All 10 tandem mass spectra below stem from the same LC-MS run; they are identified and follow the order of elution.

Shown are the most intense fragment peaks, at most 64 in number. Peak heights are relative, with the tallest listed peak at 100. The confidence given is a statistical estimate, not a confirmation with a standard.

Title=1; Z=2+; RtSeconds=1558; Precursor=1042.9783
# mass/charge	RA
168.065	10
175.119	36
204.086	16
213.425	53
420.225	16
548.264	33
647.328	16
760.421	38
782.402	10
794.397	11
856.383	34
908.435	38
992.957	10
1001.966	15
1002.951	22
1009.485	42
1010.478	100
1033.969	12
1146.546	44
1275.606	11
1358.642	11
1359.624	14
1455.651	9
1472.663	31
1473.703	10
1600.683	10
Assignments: 175.12 (y1), 548.26 (y4), 647.33 (y5), 794.40 (y6), 908.44 (y7), 1009.49 (y8), 1146.55 (y9), 420.23 (b3), 1472.66 (y12-CH4SO), 1010.48 (precursor-CH4SO^2), 1033.97 (precursor-NH3^2)
Potential peptides:
1) YKQQNM[Oxidation]EHTNFVNC[Carbamidomethyl]VR via the M+1 peak	confident
Modified residues: oxidation on M6 and carbamidomethylation on C14 | Precursor neutral mass: 2083.942 Da (M+1 peak)

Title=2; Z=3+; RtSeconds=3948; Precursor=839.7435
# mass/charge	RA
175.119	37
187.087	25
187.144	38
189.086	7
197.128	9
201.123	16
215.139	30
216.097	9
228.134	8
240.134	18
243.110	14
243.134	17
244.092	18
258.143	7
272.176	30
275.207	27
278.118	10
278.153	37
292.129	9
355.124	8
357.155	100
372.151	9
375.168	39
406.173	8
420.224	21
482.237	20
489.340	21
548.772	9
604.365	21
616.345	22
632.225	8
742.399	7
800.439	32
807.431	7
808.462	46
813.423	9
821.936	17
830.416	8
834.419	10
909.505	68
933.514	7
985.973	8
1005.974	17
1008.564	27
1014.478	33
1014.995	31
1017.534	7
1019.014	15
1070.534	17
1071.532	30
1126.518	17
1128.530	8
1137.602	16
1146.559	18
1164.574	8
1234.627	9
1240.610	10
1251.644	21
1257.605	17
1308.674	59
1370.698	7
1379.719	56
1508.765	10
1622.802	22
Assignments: 275.21 (y2), 489.34 (y4), 604.37 (y5), 808.46 (y7), 909.51 (y8), 1008.56 (y9), 1137.60 (y10), 1251.64 (y11), 1308.67 (y12), 1379.72 (y13), 1508.77 (y14), 1622.80 (y15), 985.97 (y18^2), 1014.48 (y19^2), 189.09 (b2), 375.17 (b3), 1234.63 (y11-NH3), 1005.97 (y19-NH3^2), 357.16 (b3-H2O), 187.14 (int(TL-CO)), 197.13 (int(TL-H2O)), 201.12 (int(VT)), 215.14 (int(TL)), 216.10 (int(NE-CO)), 228.13 (int(LGG)), 240.13 (int(VTG-H2O)), 243.11 (int(QN)), 244.09 (int(NE)), 258.14 (int(VTG)), 292.13 (int(YQ)), 372.15 (int(QNE)), 406.17 (int(YQN))
Potential peptides:
1) STWLGGYQNEAGNEVTGFDTLKK via the M+2 peak	confident
Modified residues: none | Precursor neutral mass: 2516.209 Da (M+2 peak)

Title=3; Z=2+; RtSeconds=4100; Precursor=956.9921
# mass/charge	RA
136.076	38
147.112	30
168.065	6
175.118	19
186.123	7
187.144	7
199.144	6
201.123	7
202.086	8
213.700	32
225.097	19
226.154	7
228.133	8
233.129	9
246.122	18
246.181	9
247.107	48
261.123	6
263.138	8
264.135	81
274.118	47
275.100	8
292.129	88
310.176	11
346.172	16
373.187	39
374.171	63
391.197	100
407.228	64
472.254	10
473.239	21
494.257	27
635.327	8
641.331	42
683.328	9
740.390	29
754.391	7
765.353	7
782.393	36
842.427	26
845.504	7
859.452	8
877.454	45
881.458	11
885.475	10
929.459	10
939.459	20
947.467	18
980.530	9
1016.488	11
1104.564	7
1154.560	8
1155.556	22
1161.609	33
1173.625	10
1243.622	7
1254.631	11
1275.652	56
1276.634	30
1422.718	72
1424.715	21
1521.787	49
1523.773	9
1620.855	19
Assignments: 147.11 (y1), 310.18 (y2), 407.23 (y3), 494.26 (y4), 641.33 (y5), 740.39 (y6), 877.45 (y7), 1161.61 (y10), 1275.65 (y11), 1422.72 (y12), 1521.79 (y13), 1620.86 (y14), 292.13 (b2), 391.20 (b3), 859.45 (y7-H2O), 274.12 (b2-H2O), 275.10 (b2-NH3), 373.19 (b3-H2O), 374.17 (b3-NH3), 472.25 (b4-H2O), 473.24 (b4-NH3), 1154.56 (b10-H2O), 1155.56 (b10-NH3), 1254.63 (b11-NH3), 264.14 (a2), 199.14 (int(VV)), 228.13 (int(NL)), 233.13 (int(PY-CO)), 261.12 (int(PY)), 263.14 (int(YV)), 136.08 (Imm-Y)
Potential peptides:
1) QYVVFNGNLHVFSPYK via the M+1 peak	confident
Modified residues: none | Precursor neutral mass: 1911.970 Da (M+1 peak)

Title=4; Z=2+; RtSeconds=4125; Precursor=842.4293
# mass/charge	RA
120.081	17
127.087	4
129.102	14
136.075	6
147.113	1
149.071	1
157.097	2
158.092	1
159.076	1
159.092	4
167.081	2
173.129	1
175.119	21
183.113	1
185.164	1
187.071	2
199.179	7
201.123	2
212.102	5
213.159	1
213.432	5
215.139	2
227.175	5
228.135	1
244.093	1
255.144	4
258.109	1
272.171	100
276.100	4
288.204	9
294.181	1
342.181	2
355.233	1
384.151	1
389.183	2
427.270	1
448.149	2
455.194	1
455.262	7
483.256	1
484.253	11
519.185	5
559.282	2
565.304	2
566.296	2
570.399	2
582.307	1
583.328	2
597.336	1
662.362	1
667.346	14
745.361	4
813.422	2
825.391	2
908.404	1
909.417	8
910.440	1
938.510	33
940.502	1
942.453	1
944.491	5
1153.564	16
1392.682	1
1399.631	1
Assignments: 175.12 (y1), 272.17 (y2), 484.25 (y4), 597.34 (y5), 938.51 (y8), 227.18 (b2), 355.23 (b4), 745.36 (b7), 158.09 (y1-NH3), 255.14 (y2-NH3), 1392.68 (y13-CH4SO), 825.39 (b8-NH3), 199.18 (a2), 244.09 (int(QD)), 276.10 (int(M[Oxidation]Q)), 342.18 (int(PPF)), 389.18 (int(LAGM[Oxidation])), 448.15 (int(GM[Oxidation]QD)), 455.26 (int(PPFI)), 667.35 (int(PPFIPD)), 120.08 (Imm-F)
Potential peptides:
1) LLAGM[Oxidation]QDPPFIPDPR via the M+1 peak	confident
Modified residues: oxidation on M5 | Precursor neutral mass: 1682.844 Da (M+1 peak)

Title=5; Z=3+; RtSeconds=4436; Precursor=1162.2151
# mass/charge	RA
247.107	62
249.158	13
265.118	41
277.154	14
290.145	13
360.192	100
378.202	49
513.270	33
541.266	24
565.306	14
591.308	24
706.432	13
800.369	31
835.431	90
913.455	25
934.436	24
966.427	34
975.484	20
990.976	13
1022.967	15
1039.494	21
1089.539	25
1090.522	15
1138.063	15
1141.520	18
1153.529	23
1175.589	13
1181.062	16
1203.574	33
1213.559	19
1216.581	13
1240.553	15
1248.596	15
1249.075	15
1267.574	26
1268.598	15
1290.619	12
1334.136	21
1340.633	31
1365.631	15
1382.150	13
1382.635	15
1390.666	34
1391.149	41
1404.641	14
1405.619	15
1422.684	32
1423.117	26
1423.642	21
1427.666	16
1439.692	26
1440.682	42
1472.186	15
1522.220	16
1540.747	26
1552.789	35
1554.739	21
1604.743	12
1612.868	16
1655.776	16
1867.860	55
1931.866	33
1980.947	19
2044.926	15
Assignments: 290.15 (y2), 591.31 (y5), 835.43 (y7), 1039.49 (y9), 1153.53 (y10), 1267.57 (y11), 1404.64 (y12), 1604.74 (y14), 1931.87 (y17), 966.43 (y17^2), 2044.93 (y18), 1022.97 (y18^2), 1248.60 (y23^2), 1365.63 (y25^2), 1472.19 (y27^2), 265.12 (b2), 378.20 (b3), 541.27 (b4), 1203.57 (b11), 1340.63 (b12), 1439.69 (b13), 1552.79 (b14), 975.48 (y9-CH4SO), 1089.54 (y10-CH4SO), 1427.67 (y13-CH4SO), 1540.75 (y14-CH4SO), 1655.78 (y15-CH4SO), 1867.86 (y17-CH4SO), 934.44 (y17-CH4SO^2), 1980.95 (y18-CH4SO), 990.98 (y18-CH4SO^2), 1216.58 (y23-CH4SO^2), 247.11 (b2-H2O), 360.19 (b3-H2O), 1422.68 (b13-NH3), 513.27 (a4), 249.16 (int(LY-CO)), 277.15 (int(LY))
Potential peptides:
1) YTLYVNSFASGHVLPDDLSHNNGM[Oxidation]PFSTIDR via the M+1 peak	confident
Modified residues: oxidation on M24 | Precursor neutral mass: 3483.623 Da (M+1 peak)

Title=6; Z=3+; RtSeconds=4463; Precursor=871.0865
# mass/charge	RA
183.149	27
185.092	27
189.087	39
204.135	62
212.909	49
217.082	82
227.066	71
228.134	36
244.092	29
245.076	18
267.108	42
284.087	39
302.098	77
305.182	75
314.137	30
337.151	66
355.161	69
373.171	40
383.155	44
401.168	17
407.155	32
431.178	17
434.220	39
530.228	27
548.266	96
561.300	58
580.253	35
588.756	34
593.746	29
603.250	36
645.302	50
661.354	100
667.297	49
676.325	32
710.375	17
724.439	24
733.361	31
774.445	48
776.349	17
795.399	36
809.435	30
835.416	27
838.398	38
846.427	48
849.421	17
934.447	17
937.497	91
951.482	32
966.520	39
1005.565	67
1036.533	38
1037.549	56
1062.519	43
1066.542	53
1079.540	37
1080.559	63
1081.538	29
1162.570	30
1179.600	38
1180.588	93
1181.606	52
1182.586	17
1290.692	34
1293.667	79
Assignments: 204.14 (y2), 305.18 (y3), 434.22 (y4), 548.27 (y5), 661.35 (y6), 774.45 (y7), 937.50 (y8), 1066.54 (y9), 1180.59 (y10), 1293.67 (y11), 245.08 (b2), 302.10 (b3), 401.17 (b4), 1162.57 (y10-H2O), 227.07 (b2-H2O), 284.09 (b3-H2O), 383.16 (b4-H2O), 530.23 (b5-H2O), 593.75 (b10-H2O^2), 217.08 (a2), 373.17 (a4), 849.42 (precursor-CH4SO^3), 228.13 (int(LN)), 244.09 (int(NE)), 267.11 (int(EH)), 407.16 (int(NEY))
Potential peptides:
1) EDGVFM[Oxidation]KDEHLLNEYILNETGK via the M+1 peak	confident
Modified residues: oxidation on M6 | Precursor neutral mass: 2610.238 Da (M+1 peak)

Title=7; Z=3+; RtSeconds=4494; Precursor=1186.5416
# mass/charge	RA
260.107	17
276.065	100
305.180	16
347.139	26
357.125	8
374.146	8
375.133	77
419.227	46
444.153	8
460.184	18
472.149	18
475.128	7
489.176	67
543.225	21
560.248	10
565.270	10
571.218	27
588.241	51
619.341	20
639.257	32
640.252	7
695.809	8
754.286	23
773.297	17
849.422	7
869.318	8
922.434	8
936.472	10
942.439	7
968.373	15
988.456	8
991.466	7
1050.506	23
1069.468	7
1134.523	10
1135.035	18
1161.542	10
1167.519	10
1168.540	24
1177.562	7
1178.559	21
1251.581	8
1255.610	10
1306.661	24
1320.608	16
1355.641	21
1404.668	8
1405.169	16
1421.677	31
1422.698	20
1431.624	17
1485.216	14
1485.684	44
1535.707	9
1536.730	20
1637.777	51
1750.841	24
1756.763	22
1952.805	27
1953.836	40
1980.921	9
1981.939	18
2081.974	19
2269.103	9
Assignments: 305.18 (y3), 419.23 (y4), 619.34 (y6), 849.42 (y8), 936.47 (y9), 1050.51 (y10), 1178.56 (y11), 1306.66 (y12), 1421.68 (y13), 1536.73 (y14), 1637.78 (y15), 1750.84 (y16), 1980.92 (y18), 2081.97 (y19), 1134.52 (y20^2), 1255.61 (y22^2), 1355.64 (y24^2), 1405.17 (y25^2), 1485.22 (y26^2), 276.07 (b2), 375.13 (b3), 489.18 (b4), 588.24 (b5), 1161.54 (y11-NH3), 1404.67 (y13-NH3), 357.13 (b3-H2O), 472.15 (b4-NH3), 571.22 (b5-NH3), 347.14 (a3), 560.25 (a5), 260.11 (int(VC[Carbamidomethyl])), 374.15 (int(NVC[Carbamidomethyl])), 460.18 (int(C[Carbamidomethyl]VAE)), 1981.94 (y18 13C)
Potential peptides:
1) C[Carbamidomethyl]DVNVC[Carbamidomethyl]VAEIEWTTEITDDKQNSTETVNASK via the M+1 peak	confident
Modified residues: carbamidomethylation on C1 and carbamidomethylation on C6 | Precursor neutral mass: 3556.603 Da (M+1 peak)

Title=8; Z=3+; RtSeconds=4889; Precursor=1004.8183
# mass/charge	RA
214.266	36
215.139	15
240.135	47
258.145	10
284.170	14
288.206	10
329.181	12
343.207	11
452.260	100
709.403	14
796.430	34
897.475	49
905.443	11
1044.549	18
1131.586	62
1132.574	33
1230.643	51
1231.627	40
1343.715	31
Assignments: 284.17 (y2), 452.26 (y4), 709.40 (y7), 796.43 (y8), 897.48 (y9), 1044.55 (y10), 1131.59 (y11), 1230.64 (y12), 1343.72 (y13), 258.15 (b3), 329.18 (b4), 240.14 (b3-H2O)
Potential peptides:
1) ASVANETEAQM[Oxidation]LDEYIVSFTSGSIPAHK via the M+1 peak	probable
Modified residues: oxidation on M11 | Precursor neutral mass: 3011.433 Da (M+1 peak)

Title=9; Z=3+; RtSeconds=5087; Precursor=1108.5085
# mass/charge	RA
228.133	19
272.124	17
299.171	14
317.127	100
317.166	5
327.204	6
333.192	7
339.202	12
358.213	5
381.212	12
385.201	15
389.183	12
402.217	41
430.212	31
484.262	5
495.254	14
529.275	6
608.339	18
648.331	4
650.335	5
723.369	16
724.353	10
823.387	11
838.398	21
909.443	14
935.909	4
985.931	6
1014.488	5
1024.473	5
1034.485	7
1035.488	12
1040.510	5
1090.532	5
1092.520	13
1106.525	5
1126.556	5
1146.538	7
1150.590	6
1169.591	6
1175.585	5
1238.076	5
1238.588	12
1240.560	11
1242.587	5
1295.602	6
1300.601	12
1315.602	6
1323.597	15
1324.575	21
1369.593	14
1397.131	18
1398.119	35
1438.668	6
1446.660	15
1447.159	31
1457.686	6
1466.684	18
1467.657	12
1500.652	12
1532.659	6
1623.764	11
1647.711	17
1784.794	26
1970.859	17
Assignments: 381.21 (y3), 495.25 (y4), 608.34 (y5), 723.37 (y6), 838.40 (y7), 1240.56 (y10), 1369.59 (y11), 1500.65 (y12), 1647.71 (y13), 1784.79 (y14), 1970.86 (y15), 985.93 (y15^2), 1323.60 (y21^2), 1397.13 (y22^2), 1446.66 (y23^2), 317.13 (b3), 430.21 (b4), 529.28 (b5), 1242.59 (b20^2), 402.22 (a4), 228.13 (int(NI)), 299.17 (int(ANI)), 327.20 (int(NIV)), 1447.16 (y23^2 13C)
Potential peptides:
1) MANIVFGDYQLVWHFMENC[Carbamidomethyl]KDDINSFK via the M+2 peak	confident
Modified residues: carbamidomethylation on C19 | Precursor neutral mass: 3322.504 Da (M+2 peak)

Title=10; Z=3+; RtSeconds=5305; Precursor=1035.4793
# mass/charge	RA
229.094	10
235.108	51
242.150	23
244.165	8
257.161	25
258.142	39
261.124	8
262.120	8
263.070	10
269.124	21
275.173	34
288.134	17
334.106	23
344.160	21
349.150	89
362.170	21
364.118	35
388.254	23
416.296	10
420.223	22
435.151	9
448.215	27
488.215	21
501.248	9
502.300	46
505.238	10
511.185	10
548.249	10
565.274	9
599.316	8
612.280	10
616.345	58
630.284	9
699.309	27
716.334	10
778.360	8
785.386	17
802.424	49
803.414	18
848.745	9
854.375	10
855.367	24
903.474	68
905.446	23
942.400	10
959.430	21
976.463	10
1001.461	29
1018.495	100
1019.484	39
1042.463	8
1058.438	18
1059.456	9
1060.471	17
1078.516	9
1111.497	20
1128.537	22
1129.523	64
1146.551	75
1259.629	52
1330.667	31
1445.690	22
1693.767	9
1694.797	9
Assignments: 275.17 (y2), 388.25 (y3), 502.30 (y4), 616.35 (y5), 802.42 (y6), 903.47 (y7), 1018.50 (y8), 1146.55 (y9), 1259.63 (y10), 1330.67 (y11), 1445.69 (y12), 1693.77 (y14), 235.11 (b2), 349.15 (b3), 448.22 (b4), 505.24 (b5), 716.33 (b7), 976.46 (b9), 257.16 (y2-H2O), 258.14 (y2-NH3), 599.32 (y5-NH3), 785.39 (y6-NH3), 1001.46 (y8-NH3), 1128.54 (y9-H2O), 1129.52 (y9-NH3), 565.27 (y9-NH3^2), 488.22 (b5-NH3), 699.31 (b7-NH3), 959.43 (b9-NH3), 1060.47 (b10-NH3), 420.22 (a4), 229.09 (int(NN)), 242.15 (int(LQ)), 261.12 (int(PY)), 262.12 (int(FN)), 263.07 (int(M[Oxidation]D)), 269.12 (int(GPN)), 288.13 (int(TW)), 334.11 (int(M[Oxidation]DA)), 344.16 (int(PYT-H2O)), 362.17 (int(PYT)), 364.12 (int(TM[Oxidation]D)), 435.15 (int(TM[Oxidation]DA)), 511.19 (int(FTM[Oxidation]D)), 548.25 (int(PYTW))
Potential peptides:
1) SFNVGPNPYTWFTM[Oxidation]DALQDTWNNLQK via the M+1 peak	probable
2) SFNVGPN[Deamidated]PYTWFTM[Oxidation]DALQDTWNNLQK	unlikely
A deamidated peptide is hard to tell from a heavier isotope of the unmodified one.
Modified residues: oxidation on M14 | Precursor neutral mass: 3103.416 Da (M+1 peak)

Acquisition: The sample was sourced from Dreissena polymorpha. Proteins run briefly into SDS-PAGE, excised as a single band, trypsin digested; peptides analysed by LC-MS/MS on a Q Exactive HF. The digestion used trypsin.